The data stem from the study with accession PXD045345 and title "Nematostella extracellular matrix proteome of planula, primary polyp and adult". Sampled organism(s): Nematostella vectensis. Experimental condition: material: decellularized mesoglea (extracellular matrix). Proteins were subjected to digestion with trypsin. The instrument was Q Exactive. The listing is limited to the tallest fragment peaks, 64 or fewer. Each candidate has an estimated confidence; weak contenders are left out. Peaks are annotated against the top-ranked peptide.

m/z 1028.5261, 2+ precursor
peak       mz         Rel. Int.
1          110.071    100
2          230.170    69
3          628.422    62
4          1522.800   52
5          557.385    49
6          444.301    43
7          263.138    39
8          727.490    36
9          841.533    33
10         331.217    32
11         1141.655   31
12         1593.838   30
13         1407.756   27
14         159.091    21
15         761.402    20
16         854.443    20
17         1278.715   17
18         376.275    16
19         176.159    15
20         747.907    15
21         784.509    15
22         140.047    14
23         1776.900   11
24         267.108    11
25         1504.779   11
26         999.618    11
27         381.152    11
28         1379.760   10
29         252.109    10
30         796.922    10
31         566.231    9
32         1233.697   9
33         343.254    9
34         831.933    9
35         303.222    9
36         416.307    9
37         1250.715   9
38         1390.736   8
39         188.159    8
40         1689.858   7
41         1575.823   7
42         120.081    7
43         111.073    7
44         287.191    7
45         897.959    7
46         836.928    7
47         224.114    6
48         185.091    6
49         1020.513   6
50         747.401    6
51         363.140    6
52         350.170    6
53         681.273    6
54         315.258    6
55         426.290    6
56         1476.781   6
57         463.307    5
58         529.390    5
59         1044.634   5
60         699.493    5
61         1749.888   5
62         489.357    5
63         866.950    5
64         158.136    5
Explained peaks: immonium H (110.071); intact tag (230.170); b4 (628.422); b3 (557.385); b2 (444.301); y2 (263.138); b5 (727.490); b7 (841.533); b1 (331.217); b9 (1141.655); b11 (1407.756); immonium W (159.091); b12++ (761.402); b10 (1278.715); b6 (784.509); internal HE (267.108); b12-NH3 (1504.779); internal NHE (381.152); a11 (1379.760); internal NH (252.109); b13++ (796.922); a1 (303.222); a2 (416.307); a10 (1250.715); b11-NH3 (1390.736); b14-NH3 (1689.858); immonium F (120.081); immonium H isotope (111.073); internal NH-CO (224.114); internal SP (185.091); internal NHE-H2O (363.140); y3 (350.170); b2-H2O (426.290); a3 (529.390); a5 (699.493)
Likeliest peptide: [TMT6plex]-TLLAVGGWNHENANSPF, almost certain, 99%
PTMs: a TMT 6/10/11-plex tag on the N-terminus; Calculated mass: 2055.0377 Da; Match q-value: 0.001; Termini: one end was not made by the enzyme